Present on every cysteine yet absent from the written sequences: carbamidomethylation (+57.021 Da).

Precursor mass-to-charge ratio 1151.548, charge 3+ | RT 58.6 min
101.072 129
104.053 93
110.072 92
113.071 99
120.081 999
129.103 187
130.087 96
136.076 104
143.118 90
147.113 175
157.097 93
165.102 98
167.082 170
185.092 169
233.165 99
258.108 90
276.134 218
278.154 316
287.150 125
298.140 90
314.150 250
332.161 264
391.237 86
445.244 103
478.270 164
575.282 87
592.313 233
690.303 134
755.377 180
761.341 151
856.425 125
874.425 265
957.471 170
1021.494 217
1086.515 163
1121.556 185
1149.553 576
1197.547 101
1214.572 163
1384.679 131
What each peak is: 147.11 y1; 278.15 y2; 391.24 y3; 478.27 y4; 592.31 y5; 755.38 y6; 856.43 y7; 957.47 y8; 1086.52 y9; 1214.57 y10; 1384.68 y12; 690.30 b5; 761.34 b6; 874.43 b7; 1021.49 b8; 1149.55 b9; 575.28 b9 2+; 129.10 y1-H2O; 130.09 y1-NH3; 1197.55 y10-NH3; 287.15 b2-NH3; 1121.56 a9; 157.10 int. PS-CO; 167.08 int. PS-H2O; 185.09 int. PS; 258.11 int. QE; 276.13 int. FQ; 298.14 int. PEA; 314.15 int. PSF-H2O; 332.16 int. PSF; 445.24 int. PSFL; 101.07 imm. Q; 104.05 imm. M; 120.08 imm. F; 136.08 imm. Y
Possible peptides:
1. FRCPEALFQPSFLGMESAGIQETTYNSIMK (99%)
Modified residues: only the fixed ones | Formula: C153H234N38O47S3 | Calculated monoisotopic mass: 3451.6251 Da | Cleavages seen: 16 of 29 | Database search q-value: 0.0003 | Neutral mass: 3451.622 Da | Order taken from the database: F1-E5, P10-A18, G19-I20

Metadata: organism=Macrostomum lignano. Sample conditions: strain: DV1. The sample was digested using trypsin. Spectra from Q Exactive, fragmentation method HCD.